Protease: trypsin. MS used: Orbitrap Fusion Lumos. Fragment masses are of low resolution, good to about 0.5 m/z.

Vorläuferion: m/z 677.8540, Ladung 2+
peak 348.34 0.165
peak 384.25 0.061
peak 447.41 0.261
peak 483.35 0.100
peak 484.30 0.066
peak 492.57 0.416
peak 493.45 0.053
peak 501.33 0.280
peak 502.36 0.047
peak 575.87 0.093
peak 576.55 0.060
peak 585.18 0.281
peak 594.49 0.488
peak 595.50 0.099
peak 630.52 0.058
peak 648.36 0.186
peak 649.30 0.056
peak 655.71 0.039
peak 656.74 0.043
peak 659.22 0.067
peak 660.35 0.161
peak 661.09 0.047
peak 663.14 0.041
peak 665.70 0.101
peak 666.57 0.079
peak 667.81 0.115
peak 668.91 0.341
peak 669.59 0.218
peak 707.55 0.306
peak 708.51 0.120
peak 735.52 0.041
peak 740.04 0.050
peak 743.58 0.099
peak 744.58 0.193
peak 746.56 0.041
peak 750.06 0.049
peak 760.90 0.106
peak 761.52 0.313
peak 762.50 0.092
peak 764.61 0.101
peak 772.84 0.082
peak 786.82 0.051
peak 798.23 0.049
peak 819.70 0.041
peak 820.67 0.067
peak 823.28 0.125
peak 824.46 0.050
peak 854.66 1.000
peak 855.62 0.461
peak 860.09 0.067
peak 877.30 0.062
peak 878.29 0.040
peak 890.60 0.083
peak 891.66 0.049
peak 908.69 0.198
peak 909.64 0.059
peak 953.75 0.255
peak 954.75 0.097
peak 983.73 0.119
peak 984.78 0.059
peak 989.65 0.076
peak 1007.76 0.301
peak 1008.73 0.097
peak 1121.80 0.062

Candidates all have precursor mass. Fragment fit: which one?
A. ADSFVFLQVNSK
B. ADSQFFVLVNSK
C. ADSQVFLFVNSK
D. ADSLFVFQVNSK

C, peptide ADSQVFLFVNSK. b and y ions matched: 7 for A, 8 for B, 13 for C and 7 for D.

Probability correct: 99%
Peak labels: [(854.66, "y7"), (594.49, "y5"), (855.62, "y7 isotope"), (668.91, "precursor-H2O++"), (761.52, "b7"), (707.55, "y6"), (1007.76, "b9"), (585.18, "y10++"), (501.33, "b5"), (447.41, "y4"), (953.75, "y8"), (908.69, "b8"), (744.58, "b7-NH3"), (648.36, "b6"), (348.34, "y3"), (708.51, "y6 isotope"), (483.35, "b5-H2O"), (595.50, "y5 isotope"), (743.58, "b7-H2O"), (1008.73, "b9 isotope"), (954.75, "y8 isotope"), (762.50, "b7 isotope"), (890.60, "b8-H2O"), (989.65, "b9-H2O"), (1121.80, "b10"), (384.25, "b4-H2O"), (909.64, "b8 isotope"), (630.52, "b6-H2O"), (649.30, "b6 isotope"), (502.36, "b5 isotope")]